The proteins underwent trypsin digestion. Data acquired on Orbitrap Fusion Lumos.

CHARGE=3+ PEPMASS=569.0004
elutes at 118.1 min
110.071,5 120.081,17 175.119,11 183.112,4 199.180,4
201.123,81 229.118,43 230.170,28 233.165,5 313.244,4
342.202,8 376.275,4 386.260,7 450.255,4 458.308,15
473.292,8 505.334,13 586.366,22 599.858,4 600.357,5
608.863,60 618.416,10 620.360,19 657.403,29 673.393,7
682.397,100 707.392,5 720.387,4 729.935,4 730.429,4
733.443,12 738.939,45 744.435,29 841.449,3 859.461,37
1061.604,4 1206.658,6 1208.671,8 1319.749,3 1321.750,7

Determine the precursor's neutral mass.
1703.979 Da; that is (m/z − 1.00728) times 3.

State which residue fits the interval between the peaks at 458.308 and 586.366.
Gap of 128.058 observed, consistent with residue mass 128.059 for glutamine (Q).

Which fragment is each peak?
120.081,immonium F
175.119,y1
201.123,a2
229.118,b2
230.170,whole tag
342.202,b3
458.308,y4
473.292,int(K[TMT6plex]D)
505.334,int(FK[TMT6plex])
586.366,y5
599.858,y9-H2O 2+
600.357,y9-H2O 2+ iso1
608.863,y9 2+
618.416,int(LFK[TMT6plex])
620.360,int(FK[TMT6plex]D)
657.403,y6
673.393,y10-H2O 2+
682.397,y10 2+
707.392,int(FK[TMT6plex]DS)
729.935,y11-H2O 2+
730.429,y11-NH3 2+
733.443,int(LFK[TMT6plex]D)
738.939,y11 2+
744.435,y7
841.449,y8-H2O
859.461,y8

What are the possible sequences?
DLLFK[TMT6plex]DSAQGLLR - 99%